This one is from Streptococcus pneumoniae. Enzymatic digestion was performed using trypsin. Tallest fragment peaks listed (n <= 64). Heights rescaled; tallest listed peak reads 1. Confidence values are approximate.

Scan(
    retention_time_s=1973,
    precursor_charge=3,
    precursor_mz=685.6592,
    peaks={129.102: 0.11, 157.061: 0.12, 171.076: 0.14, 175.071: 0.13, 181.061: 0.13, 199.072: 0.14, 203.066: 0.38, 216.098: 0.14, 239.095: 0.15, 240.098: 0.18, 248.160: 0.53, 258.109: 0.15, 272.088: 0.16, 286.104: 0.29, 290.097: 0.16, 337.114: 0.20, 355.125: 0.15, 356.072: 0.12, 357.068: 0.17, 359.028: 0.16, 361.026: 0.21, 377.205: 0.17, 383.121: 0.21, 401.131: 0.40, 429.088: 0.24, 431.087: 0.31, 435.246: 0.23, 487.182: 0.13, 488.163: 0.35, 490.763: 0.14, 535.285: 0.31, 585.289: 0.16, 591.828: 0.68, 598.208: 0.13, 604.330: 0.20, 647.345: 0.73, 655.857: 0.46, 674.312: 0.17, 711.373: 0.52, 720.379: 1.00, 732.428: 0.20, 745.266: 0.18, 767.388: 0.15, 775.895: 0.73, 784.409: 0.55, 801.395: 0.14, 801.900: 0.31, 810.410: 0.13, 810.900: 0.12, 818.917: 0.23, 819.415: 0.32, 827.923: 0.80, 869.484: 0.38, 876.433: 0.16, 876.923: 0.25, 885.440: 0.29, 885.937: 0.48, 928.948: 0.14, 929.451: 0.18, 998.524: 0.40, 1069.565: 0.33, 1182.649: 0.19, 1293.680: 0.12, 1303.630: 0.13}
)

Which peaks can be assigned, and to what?
248.160 y2
377.205 y3
604.330 y5
732.428 y6
869.484 y7
435.246 y7^2
998.524 y8
1069.565 y9
535.285 y9^2
1182.649 y10
591.828 y10^2
655.857 y11^2
720.379 y12^2
784.409 y13^2
827.923 y14^2
885.440 y15^2
928.948 y16^2
199.072 b2
286.104 b3
401.131 b4
488.163 b5
745.266 b7
129.102 y1-H2O
490.763 y8-H2O^2
1293.680 y11-NH3
647.345 y11-NH3^2
711.373 y12-H2O^2
775.895 y13-NH3^2
818.917 y14-H2O^2
819.415 y14-NH3^2
876.433 y15-H2O^2
876.923 y15-NH3^2
181.061 b2-H2O
383.121 b4-H2O
598.208 b6-H2O
171.076 a2
258.109 a3
157.061 internal-SS-H2O
175.071 internal-SS
203.066 internal-SD
216.098 internal-SQ
272.088 internal-SSD-H2O
290.097 internal-SSD
885.937 y15^2 iso1
929.451 y16^2 iso1

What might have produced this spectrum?
[-17.0265]-QSSDSQEQLAEHKNLETK
Confidence in the match: 0.99